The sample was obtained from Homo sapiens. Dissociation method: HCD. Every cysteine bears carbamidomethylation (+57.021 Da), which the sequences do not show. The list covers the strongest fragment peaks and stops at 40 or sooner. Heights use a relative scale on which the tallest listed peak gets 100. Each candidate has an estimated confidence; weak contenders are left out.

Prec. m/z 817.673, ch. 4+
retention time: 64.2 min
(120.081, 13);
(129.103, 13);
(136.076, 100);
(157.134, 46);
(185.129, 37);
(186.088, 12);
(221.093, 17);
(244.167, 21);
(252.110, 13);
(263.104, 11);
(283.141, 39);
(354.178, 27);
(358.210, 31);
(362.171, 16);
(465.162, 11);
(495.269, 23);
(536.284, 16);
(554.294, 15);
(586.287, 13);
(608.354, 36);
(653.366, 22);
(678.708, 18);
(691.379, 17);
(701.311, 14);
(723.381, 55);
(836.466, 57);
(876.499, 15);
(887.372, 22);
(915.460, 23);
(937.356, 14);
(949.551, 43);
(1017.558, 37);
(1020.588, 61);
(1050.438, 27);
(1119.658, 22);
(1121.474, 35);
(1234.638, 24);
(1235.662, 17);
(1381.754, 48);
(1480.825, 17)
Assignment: LAYGEDGDGKDIPGQASLVFDVALLDLHNPK
How sure: 0.99
Mods: none; Molecular formula: C146H227N37O48; Calculated monoisotopic mass: 3266.6459 Da; Share of listed intensity explained: 83%; Cleavages seen: 15 of 30; Taxon: Homo sapiens; Measured neutral mass: 3266.663 Da; Residues whose order the peaks leave open: L1-A2, Y3-D11, P13-Q15, A16-L18, F20-D21, P30-K31
Explained peaks: imm Y 136.076, y9 1020.588, y7 836.466, y6 723.381, y12 1381.754, a2 157.134, y8 949.551, PGQ internal 283.141, b2 185.129, y19²⁺ 1017.558, y5 608.354, b11 1121.474, y3 358.210, PGQA internal 354.178, y4 495.269, y10 1119.658, y2 244.167, y19³⁺ 678.708, y12²⁺ 691.379, YG internal 221.093, y13 1480.825, VFD internal 362.171, y16²⁺ 876.499, PGQASL internal 554.294, imm F 120.081, HN internal 252.110, y1-H2O 129.103, GQ internal 186.088, YGED internal 465.162, FD internal 263.104